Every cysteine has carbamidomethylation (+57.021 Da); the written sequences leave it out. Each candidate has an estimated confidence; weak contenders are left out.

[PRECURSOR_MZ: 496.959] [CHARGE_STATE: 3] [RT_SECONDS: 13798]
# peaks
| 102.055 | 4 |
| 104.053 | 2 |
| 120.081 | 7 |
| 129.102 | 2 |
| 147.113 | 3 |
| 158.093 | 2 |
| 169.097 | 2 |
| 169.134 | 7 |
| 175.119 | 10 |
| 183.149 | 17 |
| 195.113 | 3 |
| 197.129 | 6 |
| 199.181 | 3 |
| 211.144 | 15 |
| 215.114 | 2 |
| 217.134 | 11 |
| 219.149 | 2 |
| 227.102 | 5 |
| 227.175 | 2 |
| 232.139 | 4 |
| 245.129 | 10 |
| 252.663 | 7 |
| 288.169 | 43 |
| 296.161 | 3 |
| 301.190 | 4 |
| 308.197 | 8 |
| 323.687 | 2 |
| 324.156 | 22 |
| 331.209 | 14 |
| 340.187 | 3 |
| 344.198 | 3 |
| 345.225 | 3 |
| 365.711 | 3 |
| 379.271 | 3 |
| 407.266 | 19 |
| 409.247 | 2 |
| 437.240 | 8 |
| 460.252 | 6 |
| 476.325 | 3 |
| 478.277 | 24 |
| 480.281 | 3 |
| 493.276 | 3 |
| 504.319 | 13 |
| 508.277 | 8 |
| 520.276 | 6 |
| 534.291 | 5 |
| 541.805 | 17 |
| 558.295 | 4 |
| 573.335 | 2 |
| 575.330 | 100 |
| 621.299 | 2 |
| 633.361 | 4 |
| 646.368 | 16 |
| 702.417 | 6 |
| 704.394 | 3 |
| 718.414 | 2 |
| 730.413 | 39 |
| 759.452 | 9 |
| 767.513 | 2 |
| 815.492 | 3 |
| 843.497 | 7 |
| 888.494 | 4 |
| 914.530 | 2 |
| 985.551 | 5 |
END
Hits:
1) PLPVPPELAPFVGR 99%
Formula: C72H113N17O17; Matched intensity: 88%; Bond coverage: 12 of 13; Protein: BAR/IMD domain-containing adapter protein 2 (BAIAP2, Q9UQB8); Order not fixed by the main ion series: P1-L2
Annotated peaks: imm. E 102.055; imm. F 120.081; y1-NH3 158.093; int. AP 169.097; int. PV-CO 169.134; y1 175.119; a2 183.149; int. PP 195.113; int. PV 197.129; b2 211.144; y2-NH3 215.114; int. PF-CO 217.134; int. PE 227.102; y2 232.139; int. PF 245.129; y5++ 288.169; b3 308.197; y6++ 323.687; int. PPE 324.156; y3 331.209; int. PEL 340.187; int. PFV 344.198; a4 379.271; b4 407.266; int. PPEL 437.240; a5 476.325; y4 478.277; y9++ 493.276; b5 504.319; int. PPELA 508.277; int. PVPPE 520.276; y10++ 541.805; y5 575.330; int. PVPPEL 633.361; y6 646.368; a7 702.417; b7 730.413; y7 759.452; b8 843.497; y8 888.494; b9 914.530; y9 985.551

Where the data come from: The specimen is from Homo sapiens. The digest was prepared with trypsin. Fragmentation by HCD.